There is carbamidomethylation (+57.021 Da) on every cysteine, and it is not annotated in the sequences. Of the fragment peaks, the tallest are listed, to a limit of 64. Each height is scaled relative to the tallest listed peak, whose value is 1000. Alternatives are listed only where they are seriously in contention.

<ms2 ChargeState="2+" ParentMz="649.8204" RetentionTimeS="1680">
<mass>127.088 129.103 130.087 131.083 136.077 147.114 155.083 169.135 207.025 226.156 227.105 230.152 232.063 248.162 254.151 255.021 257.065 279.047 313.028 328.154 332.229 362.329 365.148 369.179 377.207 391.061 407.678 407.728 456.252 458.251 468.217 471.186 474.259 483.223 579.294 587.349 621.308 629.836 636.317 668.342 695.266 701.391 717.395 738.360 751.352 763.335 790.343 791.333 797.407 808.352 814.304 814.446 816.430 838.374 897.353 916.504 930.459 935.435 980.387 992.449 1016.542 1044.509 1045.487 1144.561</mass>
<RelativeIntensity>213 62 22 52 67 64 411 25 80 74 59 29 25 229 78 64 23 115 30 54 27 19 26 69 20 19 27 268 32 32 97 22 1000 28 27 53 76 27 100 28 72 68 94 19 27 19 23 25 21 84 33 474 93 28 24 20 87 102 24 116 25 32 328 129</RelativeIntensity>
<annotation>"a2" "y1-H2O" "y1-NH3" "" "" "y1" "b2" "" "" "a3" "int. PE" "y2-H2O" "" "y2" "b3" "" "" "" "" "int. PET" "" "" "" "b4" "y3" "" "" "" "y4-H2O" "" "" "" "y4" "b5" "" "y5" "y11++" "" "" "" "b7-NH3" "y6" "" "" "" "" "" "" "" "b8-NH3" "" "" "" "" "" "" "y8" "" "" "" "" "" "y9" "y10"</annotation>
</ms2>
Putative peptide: GPVDNN(deam)NIPETK (probable, 95%)
Formula: C54H87N15O22
Precursor mass error: +8.6 ppm
Matched intensity: 58%
Protein match: Amyloid-beta A4 precursor protein-binding family A member 2 (APBA2, Q99767)
Residues: 335-346
Neutral mass: 1297.626 Da
Residues the ladder does not order: none

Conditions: organism=Homo sapiens. The spectra were recorded with HCD fragmentation.